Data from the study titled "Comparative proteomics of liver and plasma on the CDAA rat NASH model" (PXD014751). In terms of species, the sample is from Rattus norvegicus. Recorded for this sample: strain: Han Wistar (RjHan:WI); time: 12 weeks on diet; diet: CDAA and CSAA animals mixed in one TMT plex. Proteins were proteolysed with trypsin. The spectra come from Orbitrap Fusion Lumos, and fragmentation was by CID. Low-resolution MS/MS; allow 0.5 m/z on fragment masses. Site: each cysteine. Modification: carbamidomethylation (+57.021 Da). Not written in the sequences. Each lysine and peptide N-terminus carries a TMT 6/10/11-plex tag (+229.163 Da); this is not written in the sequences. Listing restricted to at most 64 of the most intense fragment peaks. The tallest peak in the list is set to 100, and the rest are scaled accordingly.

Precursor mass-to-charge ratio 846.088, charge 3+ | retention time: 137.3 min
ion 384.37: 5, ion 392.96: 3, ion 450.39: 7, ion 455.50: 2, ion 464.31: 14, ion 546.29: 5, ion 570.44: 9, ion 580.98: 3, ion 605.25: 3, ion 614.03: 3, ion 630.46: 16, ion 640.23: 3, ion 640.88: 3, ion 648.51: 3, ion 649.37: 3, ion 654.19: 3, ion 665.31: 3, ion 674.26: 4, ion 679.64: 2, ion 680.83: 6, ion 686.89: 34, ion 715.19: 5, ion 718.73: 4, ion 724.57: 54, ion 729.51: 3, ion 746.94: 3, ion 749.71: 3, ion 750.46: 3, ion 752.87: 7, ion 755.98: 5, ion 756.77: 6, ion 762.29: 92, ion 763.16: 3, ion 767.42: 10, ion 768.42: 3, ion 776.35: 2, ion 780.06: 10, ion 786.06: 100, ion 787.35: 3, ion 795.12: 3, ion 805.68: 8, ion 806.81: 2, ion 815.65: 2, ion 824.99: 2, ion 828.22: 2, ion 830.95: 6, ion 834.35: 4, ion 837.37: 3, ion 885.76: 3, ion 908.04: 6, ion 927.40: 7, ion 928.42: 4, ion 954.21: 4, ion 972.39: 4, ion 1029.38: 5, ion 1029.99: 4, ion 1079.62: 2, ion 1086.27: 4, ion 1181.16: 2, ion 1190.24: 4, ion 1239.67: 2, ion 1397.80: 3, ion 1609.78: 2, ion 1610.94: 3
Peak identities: 1079.62 (y7), 1239.67 (y8), 1397.80 (y10), 1609.78 (y12), 805.68 (y12^2), 954.21 (y14^2), 630.46 (b4), 767.42 (b5), 927.40 (b6), 464.31 (b6^2), 570.44 (b8^2), 614.03 (b9^2), 729.51 (b11^2), 908.04 (b12^2), 686.89 (b14^3), 1086.27 (b15^2), 724.57 (b15^3), 762.29 (b16^3), 786.06 (b17^3), 780.06 (b17-H2O^3 or b17-NH3^3), 768.42 (b5 M+1), 928.42 (b6 M+1), 1610.94 (y12 M+1)
Plausible peptides:
- TIADHCPDSACKQDLLAY (almost certain, 99%)
Theoretical neutral mass: 2535.2503 Da
Share of listed intensity explained: 73%
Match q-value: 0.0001
Protein: Catenin alpha-1 (Ctnna1, Q5U302)
Residues: 778-795
Observed mass: 2535.242 Da
Peptide ends: one end was not made by the enzyme
Order taken from the database: T1-D4, P7-D8, Q13-D14